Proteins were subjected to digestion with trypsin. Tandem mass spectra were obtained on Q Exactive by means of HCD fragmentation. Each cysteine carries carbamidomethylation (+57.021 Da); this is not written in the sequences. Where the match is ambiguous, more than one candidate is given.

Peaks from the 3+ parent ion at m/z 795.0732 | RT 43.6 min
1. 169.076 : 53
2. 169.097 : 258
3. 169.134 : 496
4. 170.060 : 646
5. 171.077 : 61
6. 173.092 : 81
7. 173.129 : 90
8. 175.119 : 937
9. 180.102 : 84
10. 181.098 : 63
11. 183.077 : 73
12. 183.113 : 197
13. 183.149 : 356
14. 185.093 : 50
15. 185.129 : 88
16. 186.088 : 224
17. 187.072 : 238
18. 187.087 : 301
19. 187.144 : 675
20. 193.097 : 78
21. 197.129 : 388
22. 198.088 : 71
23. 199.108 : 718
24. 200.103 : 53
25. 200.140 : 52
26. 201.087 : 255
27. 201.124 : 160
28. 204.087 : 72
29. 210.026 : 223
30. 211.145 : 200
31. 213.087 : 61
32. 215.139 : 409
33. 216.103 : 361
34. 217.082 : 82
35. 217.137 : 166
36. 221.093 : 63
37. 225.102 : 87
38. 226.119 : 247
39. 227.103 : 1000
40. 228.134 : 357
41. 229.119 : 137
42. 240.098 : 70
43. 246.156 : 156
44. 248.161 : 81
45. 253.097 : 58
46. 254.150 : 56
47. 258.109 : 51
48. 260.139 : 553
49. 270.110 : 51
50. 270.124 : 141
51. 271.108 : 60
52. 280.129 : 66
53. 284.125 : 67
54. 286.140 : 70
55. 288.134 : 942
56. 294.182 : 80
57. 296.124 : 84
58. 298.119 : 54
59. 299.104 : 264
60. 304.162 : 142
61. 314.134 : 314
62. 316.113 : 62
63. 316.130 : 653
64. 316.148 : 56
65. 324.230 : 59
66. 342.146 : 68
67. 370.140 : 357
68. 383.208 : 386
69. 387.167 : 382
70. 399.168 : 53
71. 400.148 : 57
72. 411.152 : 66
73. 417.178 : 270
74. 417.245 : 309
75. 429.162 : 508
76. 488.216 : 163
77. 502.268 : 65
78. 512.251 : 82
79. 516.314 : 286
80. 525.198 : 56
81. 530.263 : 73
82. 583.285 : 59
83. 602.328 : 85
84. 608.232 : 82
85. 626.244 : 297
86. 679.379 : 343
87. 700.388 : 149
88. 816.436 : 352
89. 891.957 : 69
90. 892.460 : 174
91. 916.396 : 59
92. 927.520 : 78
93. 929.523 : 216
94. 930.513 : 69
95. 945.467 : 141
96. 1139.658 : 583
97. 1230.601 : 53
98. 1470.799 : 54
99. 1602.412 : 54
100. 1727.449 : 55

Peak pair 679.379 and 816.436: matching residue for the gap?
Observed 137.057, residue mass 137.059, matched to histidine (H).

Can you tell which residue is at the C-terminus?
Arginine (R).

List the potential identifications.
1) LTWEAPESDGGTPILHYVLER 99%

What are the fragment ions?
175.119,y1
187.144,a2
197.129,b2-H2O
215.139,b2
296.124,internal PES-H2O
304.162,y2
314.134,internal PES
324.230,internal PIL
383.208,b3-H2O
387.167,internal WEA
399.168,internal TWE-H2O
417.178,internal TWE
417.245,y3
429.162,internal PESD
488.216,internal TWEA
502.268,a4
512.251,b4-H2O
516.314,y4
530.263,b4
583.285,b5-H2O
679.379,y5
816.436,y6
891.957,y16^2
929.523,y7
1139.658,y9

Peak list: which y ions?
y1, y2, y3, y4, y5, y6, y7, y9 and y16.

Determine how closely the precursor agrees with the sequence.
Theoretical m/z = 795.0691, thus error = +5.1 ppm.